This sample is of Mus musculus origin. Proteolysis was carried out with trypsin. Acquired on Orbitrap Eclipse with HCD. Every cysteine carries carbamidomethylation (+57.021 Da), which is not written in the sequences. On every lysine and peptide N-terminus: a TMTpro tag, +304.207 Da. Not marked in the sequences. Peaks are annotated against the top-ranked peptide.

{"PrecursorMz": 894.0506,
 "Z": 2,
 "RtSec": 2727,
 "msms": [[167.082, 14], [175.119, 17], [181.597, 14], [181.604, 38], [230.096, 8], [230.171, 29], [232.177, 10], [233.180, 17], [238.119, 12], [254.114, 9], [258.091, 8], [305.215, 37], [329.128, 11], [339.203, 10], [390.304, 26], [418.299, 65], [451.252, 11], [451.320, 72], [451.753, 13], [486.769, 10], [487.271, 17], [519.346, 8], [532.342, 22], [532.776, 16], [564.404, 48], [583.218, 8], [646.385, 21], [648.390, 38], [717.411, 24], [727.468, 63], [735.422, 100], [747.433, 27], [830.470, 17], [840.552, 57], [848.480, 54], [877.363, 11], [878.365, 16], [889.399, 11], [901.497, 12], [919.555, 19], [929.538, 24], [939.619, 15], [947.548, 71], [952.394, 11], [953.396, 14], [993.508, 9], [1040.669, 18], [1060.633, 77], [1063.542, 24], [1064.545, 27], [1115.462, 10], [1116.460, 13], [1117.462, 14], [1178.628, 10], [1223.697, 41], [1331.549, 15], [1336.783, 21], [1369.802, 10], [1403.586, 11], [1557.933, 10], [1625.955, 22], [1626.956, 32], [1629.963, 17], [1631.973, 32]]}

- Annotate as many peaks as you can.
  1060.633	b7
451.320	y1
947.548	b6
418.299	b1
727.468	y3
840.552	y4
848.480	b5
564.404	y2
1223.697	b8
305.215	intact tag
747.433	b4
390.304	a1
929.538	b6-H2O
532.342	b2
1336.783	b9
646.385	b3
919.555	a6
1040.669	y6
830.470	b5-H2O
939.619	y5
1369.802	y9

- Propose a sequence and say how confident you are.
  * LNNTTVLYLK | 0.99
Likely co-fragmented peptide: LTESPCALVASQYGWSGNM[Oxidation]ER/3 at m/z 892.76, with y1 175.119, b2 519.346, b3 648.390, b4 735.422, y8 952.394, b7 1063.542, y9 1115.462